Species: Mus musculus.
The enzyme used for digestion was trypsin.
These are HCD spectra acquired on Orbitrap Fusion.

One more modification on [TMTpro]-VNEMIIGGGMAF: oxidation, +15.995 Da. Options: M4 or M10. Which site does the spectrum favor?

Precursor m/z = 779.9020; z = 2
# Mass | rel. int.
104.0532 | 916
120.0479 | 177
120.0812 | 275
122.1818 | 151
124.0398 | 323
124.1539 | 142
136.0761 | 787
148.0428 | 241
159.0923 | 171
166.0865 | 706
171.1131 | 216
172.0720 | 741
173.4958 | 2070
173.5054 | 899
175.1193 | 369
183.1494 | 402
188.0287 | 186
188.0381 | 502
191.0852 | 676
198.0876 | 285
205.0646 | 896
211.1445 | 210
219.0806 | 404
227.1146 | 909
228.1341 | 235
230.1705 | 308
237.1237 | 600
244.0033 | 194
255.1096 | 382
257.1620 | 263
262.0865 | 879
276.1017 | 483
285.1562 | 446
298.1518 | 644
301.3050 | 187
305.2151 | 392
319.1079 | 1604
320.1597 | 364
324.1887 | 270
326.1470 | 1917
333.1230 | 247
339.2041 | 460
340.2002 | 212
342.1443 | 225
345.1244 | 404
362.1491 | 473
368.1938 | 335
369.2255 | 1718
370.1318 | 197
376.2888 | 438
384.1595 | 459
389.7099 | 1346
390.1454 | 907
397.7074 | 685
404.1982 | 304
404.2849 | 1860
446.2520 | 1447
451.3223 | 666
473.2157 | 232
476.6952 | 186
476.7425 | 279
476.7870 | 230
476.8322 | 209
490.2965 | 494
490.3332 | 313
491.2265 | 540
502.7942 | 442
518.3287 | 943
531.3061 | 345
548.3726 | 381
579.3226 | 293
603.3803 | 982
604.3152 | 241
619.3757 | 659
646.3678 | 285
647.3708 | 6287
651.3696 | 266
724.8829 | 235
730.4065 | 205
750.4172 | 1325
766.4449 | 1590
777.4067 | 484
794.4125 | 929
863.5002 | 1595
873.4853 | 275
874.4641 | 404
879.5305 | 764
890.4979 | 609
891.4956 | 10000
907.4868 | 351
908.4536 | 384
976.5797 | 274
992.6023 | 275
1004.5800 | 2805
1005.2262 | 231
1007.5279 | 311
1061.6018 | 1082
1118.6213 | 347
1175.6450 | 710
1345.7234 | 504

Judged by b5 at 891.4956, b6 at 1004.5800 and b7 at 1061.6018, the fit is to M10 and not to M4. [TMTpro]-VNEMIIGGGM[Oxidation]AF, with M10 as the site.

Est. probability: 99%
Fragment ions:
166.0865  y1
237.1237  y2
384.1595  y3
404.2849  b1
518.3287  b2
647.3708  b3
891.4956  b5
1004.5800  b6
1061.6018  b7
1118.6213  b8
1175.6450  b9
320.1597  y3-CH4SO
491.2265  y6-CH4SO
604.3152  y7-CH4SO
873.4853  b5-H2O
874.4641  b5-NH3
376.2888  a1
490.3332  a2
619.3757  a3
863.5002  a5
976.5797  a6
172.0720  GGG internal
228.1341  IGG internal
262.0865  GGM[Oxidation] internal
276.1017  GM[Oxidation]A internal
285.1562  IGGG internal
319.1079  GGGM[Oxidation] internal
333.1230  GGM[Oxidation]A internal
104.0532  immonium M
120.0812  immonium F
305.2151  tag ion